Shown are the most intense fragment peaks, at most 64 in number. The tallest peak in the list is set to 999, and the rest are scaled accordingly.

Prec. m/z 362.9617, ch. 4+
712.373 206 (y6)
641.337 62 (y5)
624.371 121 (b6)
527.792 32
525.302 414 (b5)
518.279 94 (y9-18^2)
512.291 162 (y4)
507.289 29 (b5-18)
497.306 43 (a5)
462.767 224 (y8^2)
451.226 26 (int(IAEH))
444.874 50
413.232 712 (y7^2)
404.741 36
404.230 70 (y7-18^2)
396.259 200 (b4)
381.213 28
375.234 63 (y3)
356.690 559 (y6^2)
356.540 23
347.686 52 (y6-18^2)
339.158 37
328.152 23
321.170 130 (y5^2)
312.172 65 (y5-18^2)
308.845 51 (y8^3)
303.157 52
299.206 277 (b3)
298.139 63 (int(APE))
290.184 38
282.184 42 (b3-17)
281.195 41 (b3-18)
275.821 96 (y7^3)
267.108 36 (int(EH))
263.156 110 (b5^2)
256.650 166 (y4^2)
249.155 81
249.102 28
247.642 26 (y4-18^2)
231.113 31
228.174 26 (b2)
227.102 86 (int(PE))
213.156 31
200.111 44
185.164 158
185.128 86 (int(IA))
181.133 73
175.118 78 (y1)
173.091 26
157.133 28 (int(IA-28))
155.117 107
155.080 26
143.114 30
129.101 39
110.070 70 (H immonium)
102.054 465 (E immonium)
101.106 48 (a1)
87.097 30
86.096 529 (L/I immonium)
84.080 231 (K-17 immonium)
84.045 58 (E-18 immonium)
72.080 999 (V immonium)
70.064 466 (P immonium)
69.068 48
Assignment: KVAPEVIAEHTVR [confident, 99%]
PTMs: none
Chemical formula: C64H109N19O19
Calculated mass: 1447.8147 Da
Error: +2.1 ppm
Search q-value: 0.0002
From protein: Fructose-bisphosphate aldolase (L484_013807, W9R450)
Position in protein: 237-249
Precursor neutral mass: 1447.818 Da

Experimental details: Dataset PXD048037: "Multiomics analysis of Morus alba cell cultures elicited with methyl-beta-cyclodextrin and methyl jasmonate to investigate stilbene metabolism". Species: Morus alba. Sample conditions: material: suspension culture cells; extract: total protein, phenol extraction, tryptic digest. Protein digestion was performed with trypsin. The instrument in this experiment was 6550 iFunnel Q-TOF LC/MS; ions were fragmented by CID.